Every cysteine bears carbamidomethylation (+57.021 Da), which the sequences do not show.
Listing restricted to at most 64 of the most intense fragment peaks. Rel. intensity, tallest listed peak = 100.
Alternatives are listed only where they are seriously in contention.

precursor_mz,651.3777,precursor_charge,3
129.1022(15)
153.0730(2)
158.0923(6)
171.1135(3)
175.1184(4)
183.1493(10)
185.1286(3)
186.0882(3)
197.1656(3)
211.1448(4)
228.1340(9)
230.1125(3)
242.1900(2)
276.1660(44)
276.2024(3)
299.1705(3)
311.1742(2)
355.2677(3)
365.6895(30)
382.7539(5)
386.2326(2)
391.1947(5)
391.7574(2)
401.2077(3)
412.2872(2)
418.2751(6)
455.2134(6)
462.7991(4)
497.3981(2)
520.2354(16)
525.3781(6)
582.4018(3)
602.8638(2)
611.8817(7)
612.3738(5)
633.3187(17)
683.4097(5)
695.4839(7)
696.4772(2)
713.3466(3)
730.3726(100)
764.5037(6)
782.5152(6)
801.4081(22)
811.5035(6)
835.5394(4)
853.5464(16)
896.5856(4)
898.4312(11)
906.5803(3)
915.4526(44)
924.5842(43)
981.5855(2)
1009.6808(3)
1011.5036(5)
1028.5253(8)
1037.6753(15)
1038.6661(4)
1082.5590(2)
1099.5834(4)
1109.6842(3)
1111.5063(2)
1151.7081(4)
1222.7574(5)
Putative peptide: KILGLGLSAALNAPIEDTR
ID confidence: almost certain
Molecular formula: C86H150N24O27; Matched intensity: 90%; Backbone bonds with an ion: 17 of 18; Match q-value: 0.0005; Species: Legionella pneumophila; Observed mass: 1951.111 Da
Fragment assignments: 158.0923 (y1-NH3), 171.1135 (internal LG), 175.1184 (y1), 183.1493 (internal PI-CO), 185.1286 (internal AL), 186.0882 (internal NA), 211.1448 (internal PI), 228.1340 (internal LN), 230.1125 (internal SAA), 242.1900 (b2), 276.1660 (y2), 299.1705 (internal ALN), 355.2677 (b3), 365.6895 (y6++), 382.7539 (b8-H2O++), 391.1947 (y3), 391.7574 (b8++), 401.2077 (y7++), 412.2872 (b4), 418.2751 (b9-H2O++), 455.2134 (internal PIED), 462.7991 (b10++), 520.2354 (y4), 525.3781 (b5), 582.4018 (b6), 602.8638 (b13-H2O++), 611.8817 (b13++), 633.3187 (y5), 695.4839 (b7), 713.3466 (y6-NH3), 730.3726 (y6), 764.5037 (b8-H2O), 782.5152 (b8), 801.4081 (y7), 835.5394 (b9-H2O), 853.5464 (b9), 896.5856 (a10), 898.4312 (y8-NH3), 906.5803 (b10-H2O), 915.4526 (y8), 924.5842 (b10), 1009.6808 (a11), 1011.5036 (y9-NH3), 1028.5253 (y9), 1037.6753 (b11), 1082.5590 (y10-NH3), 1099.5834 (y10), 1151.7081 (b12), 1222.7574 (b13)

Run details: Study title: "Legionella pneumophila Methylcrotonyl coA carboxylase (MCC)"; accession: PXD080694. Species in the dataset: Legionella pneumophila subsp. pneumophila and Legionella pneumophila subsp. pneumophila str. Philadelphia 1. Experimental condition: strain: Philadelphia 1 (ATCC 33152); extract: StrepXT affinity purification, SDS-PAGE gel band. Digestion protease: trypsin. The measurements were made on Orbitrap Exploris 240.